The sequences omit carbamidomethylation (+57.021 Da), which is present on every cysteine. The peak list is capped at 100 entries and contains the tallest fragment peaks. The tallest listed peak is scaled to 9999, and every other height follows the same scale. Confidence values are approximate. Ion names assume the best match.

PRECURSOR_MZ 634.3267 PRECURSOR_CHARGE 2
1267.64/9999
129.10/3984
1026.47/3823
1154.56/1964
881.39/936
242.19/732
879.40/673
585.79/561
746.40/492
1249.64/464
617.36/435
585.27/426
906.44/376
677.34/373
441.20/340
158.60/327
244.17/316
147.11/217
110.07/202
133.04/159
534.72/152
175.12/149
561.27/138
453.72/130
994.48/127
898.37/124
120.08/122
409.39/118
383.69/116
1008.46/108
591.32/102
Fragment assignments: 147.11 = y1, 677.34 = y5, 879.40 = y7, 1026.47 = y8, 1154.56 = y9, 242.19 = b2, 591.32 = b5, 561.27 = b9++, 129.10 = y1-H2O, 1008.46 = y8-H2O, 1267.64 = prec, 120.08 = imm F, 133.04 = imm C(cam)
What it could be:
1. IKFSDDRVCK (prob. 0.99)
Precursor error: -0.2 ppm
Matched intensity: 79%
Bond coverage: 5 of 9
Order taken from the database: S4-D5, D6-C9

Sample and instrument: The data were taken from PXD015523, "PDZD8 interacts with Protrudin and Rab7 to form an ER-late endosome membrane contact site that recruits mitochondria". The sample was prepared from Homo sapiens. The study identifies interaction partners of the ER protein PDZD8 and of Protrudin (ZFYVE27) to characterise an ER–late endosome membrane contact site. Endogenous proteins were immunoprecipitated from crosslinked HCT116 cells with anti-PDZD8 or anti-Protrudin antibodies, or without antibody as control, in three biological replicates each, and analysed by label-free mass spectrometry. Recorded for this sample: strain: HCT116; material: cells; treatment: DSP crosslinking; extract: immunoprecipitation, on-bead tryptic digest. Protein cleavage by trypsin. Spectra were acquired on Q Exactive Plus. Peaks come from MaxQuant's processed lists, in which most multiply charged fragments are given as 1+.